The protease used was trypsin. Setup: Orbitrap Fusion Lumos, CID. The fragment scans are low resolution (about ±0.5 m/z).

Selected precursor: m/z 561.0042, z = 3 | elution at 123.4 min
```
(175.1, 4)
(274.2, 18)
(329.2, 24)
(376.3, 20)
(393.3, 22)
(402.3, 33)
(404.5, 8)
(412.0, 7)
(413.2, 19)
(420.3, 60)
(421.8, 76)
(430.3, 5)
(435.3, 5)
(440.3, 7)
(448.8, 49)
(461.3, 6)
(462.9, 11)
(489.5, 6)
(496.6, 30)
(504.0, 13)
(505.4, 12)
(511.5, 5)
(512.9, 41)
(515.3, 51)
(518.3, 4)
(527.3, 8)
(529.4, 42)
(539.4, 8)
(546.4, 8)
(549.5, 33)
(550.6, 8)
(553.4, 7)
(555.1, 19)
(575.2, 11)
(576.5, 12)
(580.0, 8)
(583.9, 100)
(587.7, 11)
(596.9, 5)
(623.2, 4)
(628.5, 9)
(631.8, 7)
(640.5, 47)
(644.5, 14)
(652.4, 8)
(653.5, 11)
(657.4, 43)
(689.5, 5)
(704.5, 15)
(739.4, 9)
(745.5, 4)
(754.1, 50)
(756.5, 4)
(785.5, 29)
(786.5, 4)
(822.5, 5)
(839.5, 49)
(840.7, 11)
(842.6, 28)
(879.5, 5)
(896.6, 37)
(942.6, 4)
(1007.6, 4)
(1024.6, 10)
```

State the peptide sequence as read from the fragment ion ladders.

Charge 3+ and m/z 561.0042 put the neutral mass of the precursor at 1679.991 Da.

y ladder, starting at 19.018 for water plus a proton, read from the C-terminus:
y1 175.1: +156.1 = R
y2 274.2: +99.1 = V
y3 402.3: +128.1 = Q
y4 515.3: +113.0 = L/I
y5 628.5: +113.2 = L/I
y7 839.5: +211.0 = a gap that fits N + P (order open)
y8 896.6: +57.1 = G
y9 1024.6: +128.0 = Q
The gap from the last y ion to the whole peptide (MH+) is 656.4, which corresponds to an unresolved gap

b ions in order from the N-terminus, measured from a proton (1.007):
b2 430.3: +429.3 = a gap that fits A + E, or L/I + S, or T + V, after taking off the terminal +229.16 (order open)
b3 529.4: +99.1 = V
b4 657.4: +128.0 = Q
b5 785.5: +128.1 = Q
b6 842.6: +57.1 = G

What the steps support is [429.3 Da]VQQG[211.0 Da]LLQVR; they leave the rest open. Leu and Ile weigh the same, so both are written L.

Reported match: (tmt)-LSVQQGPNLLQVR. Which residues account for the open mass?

429.3: (tmt)-LS, 429.279 by calculation
211.0: PN, 211.096 by calculation
Calculated mass 1679.989 Da; observed 1679.991 Da.

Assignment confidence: high
Peak identities: [(175.1, "y1 +R"), (274.2, "y2 +V"), (402.3, "y3 +Q"), (515.3, "y4 +L"), (628.5, "y5 +L"), (839.5, "y7 +PN"), (420.3, "y7^2"), (896.6, "y8 +G"), (448.8, "y8^2"), (1024.6, "y9 +Q"), (512.9, "y9^2"), (430.3, "b2 +(tmt)-LS"), (529.4, "b3 +V"), (657.4, "b4 +Q"), (329.2, "b4^2"), (785.5, "b5 +Q"), (393.3, "b5^2"), (842.6, "b6 +G"), (421.8, "b6^2"), (527.3, "b8^2 +PN"), (583.9, "b9^2 +L"), (640.5, "b10^2 +L"), (704.5, "b11^2 +Q"), (754.1, "b12^2 +V"), (822.5, "y7-NH3"), (879.5, "y8-NH3"), (1007.6, "y9-NH3"), (511.5, "b3-H2O"), (461.3, "b7-H2O^2"), (518.3, "b8-H2O^2"), (555.1, "precursor-H2O^3"), (786.5, "b5 13C"), (840.7, "y7 13C")]